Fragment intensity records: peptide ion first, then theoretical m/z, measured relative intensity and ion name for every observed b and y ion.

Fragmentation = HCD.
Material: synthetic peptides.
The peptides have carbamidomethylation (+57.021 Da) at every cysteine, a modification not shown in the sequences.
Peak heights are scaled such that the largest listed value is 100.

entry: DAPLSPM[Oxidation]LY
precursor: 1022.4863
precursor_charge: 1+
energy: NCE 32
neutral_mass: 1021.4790
productMz: [284.124,295.165,397.208,442.201,484.240,539.253,626.285,836.422,841.412]
rel_int: [10,5,5,11,5,100,14,14,2]
ann: ["b3","y2","b4","y3","b5","y4","y5","y7","b8"]

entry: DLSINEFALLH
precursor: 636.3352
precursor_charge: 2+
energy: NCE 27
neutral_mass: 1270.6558
productMz: [156.077,229.118,269.161,316.150,382.245,453.282,600.350,729.393,843.436,956.520,1043.552]
rel_int: [22,62,21,49,17,24,18,29,100,36,67]
ann: ["y1","b2","y2","b3","y3","y4","y5","y6","y7","y8","y9"]

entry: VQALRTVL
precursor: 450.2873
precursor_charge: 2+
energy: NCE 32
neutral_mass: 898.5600
productMz: [132.102,228.134,299.171,335.206,488.319,568.357,601.403,669.404,672.440,768.473,800.499]
rel_int: [6,16,3,3,4,2,14,6,100,2,21]
ann: ["y1","b2","b3","b6++","y4","b5","y5","b6","y6","b7","y7"]

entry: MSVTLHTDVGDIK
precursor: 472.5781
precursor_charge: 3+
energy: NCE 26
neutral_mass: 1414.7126
productMz: [147.113,219.080,260.197,432.245,442.727,499.269,531.314,549.793,578.769,599.327,642.843,646.341,747.388,884.447,997.531,1098.579]
rel_int: [15,18,59,3,18,10,9,32,2,37,100,5,15,13,3,3]
ann: ["y1","b2","y2","y4","y8++","y9++","y5","y10++","b11++","y11++","y12++","y6","y7","y8","y9","y10"]

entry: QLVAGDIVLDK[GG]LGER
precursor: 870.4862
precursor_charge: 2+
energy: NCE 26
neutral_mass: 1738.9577
productMz: [175.119,242.150,304.162,341.218,361.183,412.255,469.277,474.267,584.304,664.862,697.388,700.381,716.405,749.915,796.456,831.432,909.540,944.516,1024.567,1043.584,1156.668,1271.695,1328.717,1399.754,1498.822]
rel_int: [25,81,12,65,46,23,7,35,17,13,26,22,44,51,18,74,9,100,7,99,36,23,83,92,39]
ann: ["y1","b2","y2","b3","y3","b4","b5","y4","b6","y11++","b7","y12++","y5","y13++","b8","y6","b9","y7","b10","y8","y9","y10","y11","y12","y13"]

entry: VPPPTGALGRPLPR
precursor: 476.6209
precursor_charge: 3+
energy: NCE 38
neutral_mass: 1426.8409
productMz: [175.119,197.128,272.172,404.761,468.791,482.309,519.314,567.841,616.367,664.893,936.574,1037.621,1134.674]
rel_int: [11,10,4,1,9,11,20,100,82,3,1,2,2]
ann: ["y1","b2","y2","y7++","y9++","y4","y10++","y11++","y12++","y13++","y9","y10","y11"]

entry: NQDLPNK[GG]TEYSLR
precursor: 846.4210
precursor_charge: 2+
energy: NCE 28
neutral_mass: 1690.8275
productMz: [175.119,243.109,288.203,358.136,375.235,471.220,538.298,611.315,667.341,667.857,725.370,768.389,789.400,924.453,1010.527,1124.569,1221.622,1334.706,1449.733]
rel_int: [6,28,2,53,7,19,5,25,7,12,4,16,12,2,4,5,100,11,14]
ann: ["y1","b2","y2","b3","y3","b4","y4","y9++","y5","y10++","y11++","y6","y12++","b7","y7","y8","y9","y10","y11"]

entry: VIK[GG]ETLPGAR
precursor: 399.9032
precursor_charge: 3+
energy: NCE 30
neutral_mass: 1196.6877
productMz: [175.119,200.619,213.160,246.156,303.178,400.230,455.298,513.314,614.362,685.388,743.405]
rel_int: [6,20,3,1,13,100,1,1,2,3,1]
ann: ["y1","y4++","b2","y2","y3","y4","b3","y5","y6","b5","y7"]

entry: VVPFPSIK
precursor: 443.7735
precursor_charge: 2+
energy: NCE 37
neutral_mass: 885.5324
productMz: [147.113,199.144,260.197,344.705,347.229,444.282,591.350,688.403]
rel_int: [20,12,21,6,18,100,17,15]
ann: ["y1","b2","y2","y6++","y3","y4","y5","y6"]